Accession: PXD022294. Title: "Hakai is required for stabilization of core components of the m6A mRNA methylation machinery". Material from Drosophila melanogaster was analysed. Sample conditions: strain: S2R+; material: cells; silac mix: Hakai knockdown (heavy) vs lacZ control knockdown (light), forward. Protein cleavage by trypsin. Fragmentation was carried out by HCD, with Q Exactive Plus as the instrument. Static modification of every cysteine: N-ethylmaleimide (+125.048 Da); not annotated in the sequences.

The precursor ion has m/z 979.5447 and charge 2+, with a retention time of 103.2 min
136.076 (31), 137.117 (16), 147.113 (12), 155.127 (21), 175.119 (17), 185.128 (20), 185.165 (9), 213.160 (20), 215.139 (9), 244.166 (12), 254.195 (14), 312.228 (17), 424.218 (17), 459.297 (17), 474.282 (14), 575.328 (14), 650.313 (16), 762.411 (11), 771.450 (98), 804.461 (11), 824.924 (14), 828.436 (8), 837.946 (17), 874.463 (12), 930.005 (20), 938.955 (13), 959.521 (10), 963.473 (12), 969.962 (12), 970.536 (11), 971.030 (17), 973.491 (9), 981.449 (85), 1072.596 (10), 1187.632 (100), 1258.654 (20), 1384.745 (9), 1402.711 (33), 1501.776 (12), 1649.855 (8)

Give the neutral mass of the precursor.
1957.075 Da, found by subtracting 1.00728 from the m/z and multiplying the difference by 2.

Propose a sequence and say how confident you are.
R[Label:13C(6)15N(4)]QEPEPLVLDPVTGYVK[Label:13C(6)15N(2)]
Conf.: secure

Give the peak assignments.
136.076 = imm. Y; 137.117 = y1-H2O; 155.127 = y1; 185.165 = internal-LV-CO; 213.160 = internal-LV; 254.195 = y2; 424.218 = b3; 474.282 = y4; 575.328 = y5; 650.313 = b5; 762.411 = b14-H2O++; 771.450 = y7; 959.521 = b8; 970.536 = p-H2O++; 971.030 = p-NH3++; 1072.596 = b9; 1187.632 = b10

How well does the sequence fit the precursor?
The theoretical value, m/z 979.5392, yields a relative error of +5.6 ppm.